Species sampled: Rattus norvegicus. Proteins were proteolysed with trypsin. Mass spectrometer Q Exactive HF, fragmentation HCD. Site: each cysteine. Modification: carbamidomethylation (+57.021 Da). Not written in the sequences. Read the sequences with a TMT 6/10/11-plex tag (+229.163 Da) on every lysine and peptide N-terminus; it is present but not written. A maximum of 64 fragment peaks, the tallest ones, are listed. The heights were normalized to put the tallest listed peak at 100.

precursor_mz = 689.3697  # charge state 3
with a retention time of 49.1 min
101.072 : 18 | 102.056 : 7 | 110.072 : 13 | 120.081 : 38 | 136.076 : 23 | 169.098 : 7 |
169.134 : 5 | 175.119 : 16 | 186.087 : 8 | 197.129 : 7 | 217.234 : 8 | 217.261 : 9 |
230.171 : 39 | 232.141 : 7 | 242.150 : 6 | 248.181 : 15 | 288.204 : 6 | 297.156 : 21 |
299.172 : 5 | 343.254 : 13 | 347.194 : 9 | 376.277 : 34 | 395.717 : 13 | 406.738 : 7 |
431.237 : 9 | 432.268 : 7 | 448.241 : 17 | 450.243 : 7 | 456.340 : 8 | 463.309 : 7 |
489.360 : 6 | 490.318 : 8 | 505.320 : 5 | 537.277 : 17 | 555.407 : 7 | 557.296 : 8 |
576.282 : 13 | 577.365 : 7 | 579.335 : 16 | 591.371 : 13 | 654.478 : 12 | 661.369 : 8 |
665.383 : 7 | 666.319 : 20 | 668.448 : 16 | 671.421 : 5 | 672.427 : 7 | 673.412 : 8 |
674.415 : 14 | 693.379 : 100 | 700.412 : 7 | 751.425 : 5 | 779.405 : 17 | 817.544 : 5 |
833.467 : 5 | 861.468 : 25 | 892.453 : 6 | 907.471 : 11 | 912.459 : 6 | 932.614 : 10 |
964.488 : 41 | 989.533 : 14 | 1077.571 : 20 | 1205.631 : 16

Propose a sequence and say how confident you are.
TTFNPAQLGQLESAFGR
Probability: 99%

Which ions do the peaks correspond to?
* 101.072 = immonium Q
* 102.056 = immonium E
* 120.081 = immonium F
* 169.098 = int(PA)
* 175.119 = y1
* 186.087 = int(GQ)
* 230.171 = cleaved tag
* 232.141 = y2
* 242.150 = int(QL)
* 297.156 = int(PAQ)
* 299.172 = int(QLG)
* 432.268 = b2
* 450.243 = y4
* 537.277 = y5
* 579.335 = b3
* 665.383 = a4
* 666.319 = y6
* 693.379 = b4
* 779.405 = y7
* 861.468 = b6
* 907.471 = y8
* 964.488 = y9
* 989.533 = b7
* 1077.571 = y10
* 1205.631 = y11

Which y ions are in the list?
y1, y2, y4, y5, y6, y7, y8, y9, y10 and y11.

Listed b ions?
b2, b3, b4, b6 and b7.